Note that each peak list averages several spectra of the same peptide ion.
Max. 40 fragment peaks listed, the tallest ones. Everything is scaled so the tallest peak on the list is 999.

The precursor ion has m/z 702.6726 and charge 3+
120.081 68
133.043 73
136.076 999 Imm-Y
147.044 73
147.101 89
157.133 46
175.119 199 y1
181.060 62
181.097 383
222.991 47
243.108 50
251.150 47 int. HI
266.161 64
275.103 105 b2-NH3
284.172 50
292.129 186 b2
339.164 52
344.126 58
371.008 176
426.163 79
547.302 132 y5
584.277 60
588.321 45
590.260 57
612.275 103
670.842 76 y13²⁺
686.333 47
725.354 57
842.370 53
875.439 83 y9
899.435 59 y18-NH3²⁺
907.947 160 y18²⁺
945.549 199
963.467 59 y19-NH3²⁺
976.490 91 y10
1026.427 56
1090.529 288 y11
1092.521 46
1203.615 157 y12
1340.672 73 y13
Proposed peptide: YQSTTNAHINTGDGVGMAIR
Est. probability: 0.90
Modified residues: none | Molecular formula: C87H140N28O31S | Monoisotopic mass: 2104.9960 Da | Explained intensity: 56% | Cleavages seen: 8 of 19 | Order not shown by the fragments: Y1-Q2, S3-A7, G12-V15, G16-I19

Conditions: In terms of species, the sample is from Escherichia coli. MS2 fragmentation method: HCD.